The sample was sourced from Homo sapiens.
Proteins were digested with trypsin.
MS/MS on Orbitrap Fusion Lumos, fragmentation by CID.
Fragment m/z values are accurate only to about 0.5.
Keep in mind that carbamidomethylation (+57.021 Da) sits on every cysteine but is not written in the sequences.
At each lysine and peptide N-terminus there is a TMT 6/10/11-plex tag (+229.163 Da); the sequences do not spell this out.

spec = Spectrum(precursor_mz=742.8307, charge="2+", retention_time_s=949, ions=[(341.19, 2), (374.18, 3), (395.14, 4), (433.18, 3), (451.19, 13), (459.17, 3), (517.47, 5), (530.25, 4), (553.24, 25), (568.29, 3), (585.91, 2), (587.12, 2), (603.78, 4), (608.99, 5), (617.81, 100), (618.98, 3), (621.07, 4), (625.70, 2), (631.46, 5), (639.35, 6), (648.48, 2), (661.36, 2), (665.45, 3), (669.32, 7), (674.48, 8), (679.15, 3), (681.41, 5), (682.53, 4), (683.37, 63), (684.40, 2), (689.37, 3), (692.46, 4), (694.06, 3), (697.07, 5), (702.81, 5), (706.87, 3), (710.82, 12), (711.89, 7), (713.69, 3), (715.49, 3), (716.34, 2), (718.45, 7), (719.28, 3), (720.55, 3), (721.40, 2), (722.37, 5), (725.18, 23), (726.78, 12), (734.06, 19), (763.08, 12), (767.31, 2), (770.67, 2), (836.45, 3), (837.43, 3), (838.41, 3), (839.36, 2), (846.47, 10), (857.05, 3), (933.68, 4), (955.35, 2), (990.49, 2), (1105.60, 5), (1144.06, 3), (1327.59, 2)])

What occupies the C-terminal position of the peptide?
T = threonine.

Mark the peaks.
639.35 is y6, 767.31 is y7, 631.46 is b3, 718.45 is b4, 846.47 is b5, 933.68 is b6, 990.49 is b7, 1105.60 is b8, 553.24 is b8^2, 617.81 is b9^2, 683.37 is b10^2, 836.45 is y8-H2O, 674.48 is b10-H2O^2, 734.06 is parent-H2O^2, 719.28 is b4 13C

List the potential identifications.
YHTSQSGDEMT, near certain, 99%